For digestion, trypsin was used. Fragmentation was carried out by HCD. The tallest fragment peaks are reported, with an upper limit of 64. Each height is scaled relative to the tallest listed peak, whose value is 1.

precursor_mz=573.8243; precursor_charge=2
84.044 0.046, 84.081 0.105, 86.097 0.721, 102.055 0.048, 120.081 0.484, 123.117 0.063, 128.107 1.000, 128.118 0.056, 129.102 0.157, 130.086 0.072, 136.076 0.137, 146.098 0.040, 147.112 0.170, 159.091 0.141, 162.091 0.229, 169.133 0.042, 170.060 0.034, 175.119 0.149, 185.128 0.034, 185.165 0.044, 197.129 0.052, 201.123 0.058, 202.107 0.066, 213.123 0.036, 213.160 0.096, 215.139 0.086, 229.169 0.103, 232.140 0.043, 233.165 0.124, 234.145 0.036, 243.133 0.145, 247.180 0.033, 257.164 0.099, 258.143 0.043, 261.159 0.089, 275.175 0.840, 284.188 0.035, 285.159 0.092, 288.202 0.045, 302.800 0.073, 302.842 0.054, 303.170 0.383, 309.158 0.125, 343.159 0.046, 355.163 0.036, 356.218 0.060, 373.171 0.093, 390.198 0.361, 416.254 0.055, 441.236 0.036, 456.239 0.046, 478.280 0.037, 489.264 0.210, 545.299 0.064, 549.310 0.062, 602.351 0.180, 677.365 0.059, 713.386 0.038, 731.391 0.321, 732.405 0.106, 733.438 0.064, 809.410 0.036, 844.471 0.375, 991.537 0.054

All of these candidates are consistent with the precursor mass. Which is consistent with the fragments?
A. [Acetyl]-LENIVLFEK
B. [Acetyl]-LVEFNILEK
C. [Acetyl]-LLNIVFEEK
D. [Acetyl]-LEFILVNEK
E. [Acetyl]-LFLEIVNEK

E.

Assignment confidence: 0.85
Identified fragments: 84.044 [imm(E-18)], 84.081 [imm(K-17)], 86.097 [imm(L/I)], 102.055 [imm(E)], 120.081 [imm(F)], 128.107 [a1], 129.102 [y1-18], 130.086 [y1-17], 147.112 [y1], 185.165 [internal IV-28], 213.160 [internal IV], 215.139 [internal LE-28], 233.165 [internal FL-28], 243.133 [internal LE], 258.143 [y2-18], 261.159 [internal FL], 275.175 [a2], 285.159 [b2-18], 303.170 [b2], 343.159 [internal VNE], 356.218 [internal LEI], 373.171 [y3-17], 390.198 [y3], 416.254 [b3], 489.264 [y4], 545.299 [b4], 602.351 [y5], 713.386 [y6-18], 731.391 [y6], 844.471 [y7], 991.537 [y8]